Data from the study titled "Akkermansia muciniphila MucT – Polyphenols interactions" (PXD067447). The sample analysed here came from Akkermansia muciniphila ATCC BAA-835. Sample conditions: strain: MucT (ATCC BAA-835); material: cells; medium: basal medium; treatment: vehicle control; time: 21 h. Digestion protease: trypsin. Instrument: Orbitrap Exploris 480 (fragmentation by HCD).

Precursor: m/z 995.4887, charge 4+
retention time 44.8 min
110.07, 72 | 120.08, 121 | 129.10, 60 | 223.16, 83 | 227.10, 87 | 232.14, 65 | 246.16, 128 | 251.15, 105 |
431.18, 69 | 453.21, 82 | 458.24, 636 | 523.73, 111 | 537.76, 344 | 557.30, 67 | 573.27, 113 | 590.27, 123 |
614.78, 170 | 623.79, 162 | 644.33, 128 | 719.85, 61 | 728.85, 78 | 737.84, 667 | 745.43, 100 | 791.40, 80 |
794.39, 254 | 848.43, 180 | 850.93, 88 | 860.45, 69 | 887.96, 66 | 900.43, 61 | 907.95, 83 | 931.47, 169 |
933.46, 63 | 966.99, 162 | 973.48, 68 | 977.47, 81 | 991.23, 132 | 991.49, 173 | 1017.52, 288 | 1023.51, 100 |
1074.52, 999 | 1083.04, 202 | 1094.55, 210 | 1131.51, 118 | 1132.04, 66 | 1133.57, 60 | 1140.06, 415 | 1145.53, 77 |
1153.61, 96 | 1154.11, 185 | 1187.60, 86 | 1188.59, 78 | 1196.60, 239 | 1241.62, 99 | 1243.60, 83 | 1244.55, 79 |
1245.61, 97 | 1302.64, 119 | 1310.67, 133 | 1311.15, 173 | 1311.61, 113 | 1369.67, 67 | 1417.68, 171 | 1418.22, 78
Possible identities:
1. HISDHPETEVTIDLLNMTASWKEGSFPIRMPAEAR (90%)
Bonds covered: 15 of 34; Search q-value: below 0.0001; Protein match: 3-isopropylmalate dehydratase (Amuc_0667, B2UPW9); Protein's organism: Akkermansia muciniphila; Precursor neutral mass: 3977.926 Da; Residues whose order the peaks leave open: H1-I2, S3-D4, P6-E9, I12-D13, W21-E33, A34-R35
Assigned peaks: y2 = 246.16, y15²⁺ = 887.96, y16²⁺ = 931.47, y17²⁺ = 966.99, y18²⁺ = 1017.52, y19²⁺ = 1083.04, y20²⁺ = 1140.06, y21²⁺ = 1196.60, y33³⁺ = 1243.60, b2 = 251.15, b4 = 453.21, b5 = 590.27, b9²⁺ = 523.73, b10 = 1145.53, b10²⁺ = 573.27, b11²⁺ = 623.79, b13²⁺ = 737.84, b14²⁺ = 794.39, b15²⁺ = 850.93, b16²⁺ = 907.95, b17²⁺ = 973.48, y19-NH3²⁺ = 1074.52, b11-H2O²⁺ = 614.78, a2 = 223.16, precursor-NH3⁴⁺ = 991.23, int. PE = 227.10, H immonium = 110.07, F immonium = 120.08, precursor-NH3⁴⁺ 13C = 991.49
Probable co-eluting peptide: FAGKIEVDYAFQSLDDLPEGFSVPEGR (3+), giving y2 = 232.14, y4 = 458.24, y5 = 557.30, y6 = 644.33, b7 = 745.43, y7 = 791.40, y8 = 848.43, b8 = 860.45, y9 = 977.47, b9 = 1023.51, b10 = 1094.55, y11 = 1187.60, b11 = 1241.62, y12 = 1302.64, b12 = 1369.67